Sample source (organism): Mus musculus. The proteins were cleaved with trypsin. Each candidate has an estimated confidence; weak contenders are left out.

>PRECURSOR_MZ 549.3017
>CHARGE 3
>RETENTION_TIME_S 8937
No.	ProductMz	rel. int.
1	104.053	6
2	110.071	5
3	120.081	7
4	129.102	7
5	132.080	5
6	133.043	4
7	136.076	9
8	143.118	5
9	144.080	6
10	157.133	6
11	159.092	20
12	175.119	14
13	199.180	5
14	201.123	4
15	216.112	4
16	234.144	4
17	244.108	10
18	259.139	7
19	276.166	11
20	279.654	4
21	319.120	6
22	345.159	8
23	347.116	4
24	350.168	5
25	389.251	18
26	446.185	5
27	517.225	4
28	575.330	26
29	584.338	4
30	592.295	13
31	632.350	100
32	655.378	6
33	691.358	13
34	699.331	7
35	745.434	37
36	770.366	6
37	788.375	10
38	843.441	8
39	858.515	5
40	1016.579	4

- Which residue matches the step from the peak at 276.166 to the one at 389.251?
  Difference 113.085, in line with leucine or isoleucine (L/I) (residue mass 113.084).

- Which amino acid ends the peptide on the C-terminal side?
  The residue is arginine (R).

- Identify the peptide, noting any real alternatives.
    LAC[+57.0215]WVSALLGWLTR (prob. 99%)

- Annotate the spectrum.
  y1 175.12
y2 276.17
y3 389.25
y4 575.33
y5 632.35
y6 745.43
y7 858.52
y9 1016.58
b3 345.16
b7 788.38
y2-NH3 259.14
y4-NH3^2 279.65
b6-H2O 699.33
b7-H2O 770.37
a2 157.13
int(GW-CO) 216.11
int(GW) 244.11
int(C[+57.0215]W-CO) 319.12
int(C[+57.0215]W) 347.12
int(C[+57.0215]WV) 446.19
int(AC[+57.0215]WV) 517.23
imm(C(cam)) 133.04
imm(W) 159.09

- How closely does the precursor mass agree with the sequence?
  The m/z calculates to 549.3009, so the error is +1.4 ppm.